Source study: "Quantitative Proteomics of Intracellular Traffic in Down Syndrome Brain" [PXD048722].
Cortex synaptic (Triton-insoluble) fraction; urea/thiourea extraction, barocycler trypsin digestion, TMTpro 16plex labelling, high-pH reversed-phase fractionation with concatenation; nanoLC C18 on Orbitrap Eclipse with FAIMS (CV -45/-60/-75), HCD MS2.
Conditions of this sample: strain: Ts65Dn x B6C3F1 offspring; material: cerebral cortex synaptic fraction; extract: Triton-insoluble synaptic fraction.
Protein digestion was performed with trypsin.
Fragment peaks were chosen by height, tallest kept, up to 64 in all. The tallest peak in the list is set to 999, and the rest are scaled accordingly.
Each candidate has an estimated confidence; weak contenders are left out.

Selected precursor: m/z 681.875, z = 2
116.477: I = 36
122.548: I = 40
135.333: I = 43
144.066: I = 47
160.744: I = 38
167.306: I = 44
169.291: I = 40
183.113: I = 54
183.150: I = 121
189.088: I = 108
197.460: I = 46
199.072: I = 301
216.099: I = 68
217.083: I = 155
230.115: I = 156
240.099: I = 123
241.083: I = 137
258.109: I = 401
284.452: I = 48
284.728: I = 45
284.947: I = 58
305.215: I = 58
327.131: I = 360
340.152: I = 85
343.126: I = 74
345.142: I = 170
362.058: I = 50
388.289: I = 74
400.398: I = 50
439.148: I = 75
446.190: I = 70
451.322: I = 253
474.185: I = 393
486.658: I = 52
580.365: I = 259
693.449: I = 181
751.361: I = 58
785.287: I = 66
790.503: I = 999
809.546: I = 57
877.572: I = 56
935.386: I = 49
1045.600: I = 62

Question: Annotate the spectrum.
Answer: y1 +K[TMTpro] (451.32); y2 +E (580.37); y3 +L (693.45); y4 +P (790.50); b2 +DT (217.08); b3 +Q (345.14); b4 +E (474.19); b2-H2O (199.07); b3-H2O (327.13); a2 (189.09); a4 (446.19); internal TQ (230.12); internal QE-H2O (240.10); internal QE (258.11); intact tag (305.22)

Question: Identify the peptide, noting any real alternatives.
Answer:
1) DTQEVPLEK[TMTpro]: 99%

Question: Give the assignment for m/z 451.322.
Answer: m/z 451.322 is due to y1, that is, the last residue (K), charge 1+.

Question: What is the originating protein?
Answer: YTH domain-containing family protein 1 (Ythdf1, P59326), residues 507 to 515 (shared; other genes: 2).